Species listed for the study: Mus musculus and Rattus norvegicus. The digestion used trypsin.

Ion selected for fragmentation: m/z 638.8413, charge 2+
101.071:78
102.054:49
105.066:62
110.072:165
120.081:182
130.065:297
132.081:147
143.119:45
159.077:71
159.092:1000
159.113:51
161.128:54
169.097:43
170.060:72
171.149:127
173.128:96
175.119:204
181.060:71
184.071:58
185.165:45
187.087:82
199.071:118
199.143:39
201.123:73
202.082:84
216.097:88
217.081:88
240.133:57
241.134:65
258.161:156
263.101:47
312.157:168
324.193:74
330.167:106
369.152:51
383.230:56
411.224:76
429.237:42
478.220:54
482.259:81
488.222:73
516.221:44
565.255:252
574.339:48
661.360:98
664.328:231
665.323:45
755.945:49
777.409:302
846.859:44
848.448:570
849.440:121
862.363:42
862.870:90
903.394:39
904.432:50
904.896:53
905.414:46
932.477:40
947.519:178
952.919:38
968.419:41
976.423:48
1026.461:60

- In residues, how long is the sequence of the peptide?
  The peptide has 12 residues.

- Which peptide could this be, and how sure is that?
    ESLVALVSTSDR	very high, 99%

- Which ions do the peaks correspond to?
  175.119 is y1 | 478.220 is y4 | 565.255 is y5 | 664.328 is y6 | 777.409 is y7 | 848.448 is y8 | 947.519 is y9 | 217.081 is b2 | 330.167 is b3 | 429.237 is b4 | 199.071 is b2-H2O | 312.157 is b3-H2O | 411.224 is b4-H2O | 482.259 is b5-H2O | 102.054 is a1

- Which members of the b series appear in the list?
  b2, b3 and b4.

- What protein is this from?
  Protocadherin-8 (Pcdh8, Q7TSK3, Mus musculus), residues 408 to 419 (shared; other genes: 1).

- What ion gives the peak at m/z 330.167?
  What appears at m/z 330.167 is b3, namely the first 3 residues (ESL), charge 1+.